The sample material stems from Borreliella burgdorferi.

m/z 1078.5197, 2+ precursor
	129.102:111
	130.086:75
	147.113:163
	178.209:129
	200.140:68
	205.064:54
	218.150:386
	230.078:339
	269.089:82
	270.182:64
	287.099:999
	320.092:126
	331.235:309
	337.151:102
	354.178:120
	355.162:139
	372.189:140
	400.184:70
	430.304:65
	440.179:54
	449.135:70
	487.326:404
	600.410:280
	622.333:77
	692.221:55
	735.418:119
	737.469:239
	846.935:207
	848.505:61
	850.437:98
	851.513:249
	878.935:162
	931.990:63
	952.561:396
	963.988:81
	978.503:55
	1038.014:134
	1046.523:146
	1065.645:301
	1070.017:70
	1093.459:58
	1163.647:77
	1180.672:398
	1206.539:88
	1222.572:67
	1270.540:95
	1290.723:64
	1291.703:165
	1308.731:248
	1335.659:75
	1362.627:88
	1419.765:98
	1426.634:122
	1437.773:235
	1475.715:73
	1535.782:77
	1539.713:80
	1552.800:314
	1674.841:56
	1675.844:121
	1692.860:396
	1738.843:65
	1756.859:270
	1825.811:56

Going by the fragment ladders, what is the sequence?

Neutral precursor mass: 2155.025 Da, from m/z 1078.5197 at charge 2+.

The y series goes from the C-terminus, and its starting value is water plus a proton (19.018):
y1 147.113: +128.095 = K
y2 218.150: +71.037 = A
y3 331.235: +113.085 = L/I
y4 430.304: +99.069 = V
y5 487.326: +57.022 = G
y6 600.410: +113.084 = L/I
y7 737.469: +137.059 = H
y8 851.513: +114.044 = N
y9 952.561: +101.048 = T
y10 1065.645: +113.084 = L/I
y11 1180.672: +115.027 = D
y12 1308.731: +128.059 = Q
y13 1437.773: +129.042 = E
y14 1552.800: +115.027 = D
y16 1756.859: +204.059 = a gap that fits G + M(+15.99) (order open)
Beyond the last y ion, up to the whole peptide (MH+): 399.17 = unidentified residues

b series, N-terminal end first, starting from the mass of a proton (1.007):
b2 230.078: +229.071 = a gap that fits D + N (order open)
b3 287.099: +57.021 = G
b4 400.184: +113.085 = L/I
b ion 1825.811: +1425.627 = unidentified residues
Between the last b ion and the whole peptide (MH+ - H2O): 312.21 = a gap consistent with R + R

These steps get as far as [229.071]GL[204.059]DEQDLTNHLGVLAK, leaving the gaps open. Read L as L or I.

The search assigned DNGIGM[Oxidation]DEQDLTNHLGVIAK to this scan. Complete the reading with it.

229.071 = DN (calculated 229.070)
204.059 = GM[Oxidation] (calculated 204.057)
Calculated mass 2155.022 Da; observed 2155.025 Da.

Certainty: very high
Annotated peaks:
* 129.10 = y1-H2O
* 130.09 = y1-NH3
* 147.11 = y1
* 200.14 = y2-H2O
* 205.06 = int. GM[Oxidation]
* 218.15 = y2
* 230.08 = b2
* 269.09 = b3-H2O
* 270.18 = int. LGV
* 287.10 = b3
* 320.09 = int. GM[Oxidation]D
* 331.24 = y3
* 372.19 = a4
* 400.18 = b4
* 430.30 = y4
* 440.18 = b5-NH3
* 449.14 = int. GM[Oxidation]DE
* 487.33 = y5
* 600.41 = y6
* 737.47 = y7
* 846.94 = y16-CH4SO 2+
* 851.51 = y8
* 878.94 = y16 2+
* 931.99 = y18-CH4SO 2+
* 952.56 = y9
* 963.99 = y18 2+
* 1046.52 = p-CH4SO 2+
* 1065.65 = y10
* 1070.02 = p-NH3 2+
* 1163.65 = y11-NH3
* 1180.67 = y11
* 1290.72 = y12-H2O
* 1291.70 = y12-NH3
* 1308.73 = y12
* 1419.77 = y13-H2O
* 1437.77 = y13
* 1535.78 = y14-NH3
* 1552.80 = y14
* 1692.86 = y16-CH4SO
* 1738.84 = y16-H2O
* 1756.86 = y16
* 1825.81 = b17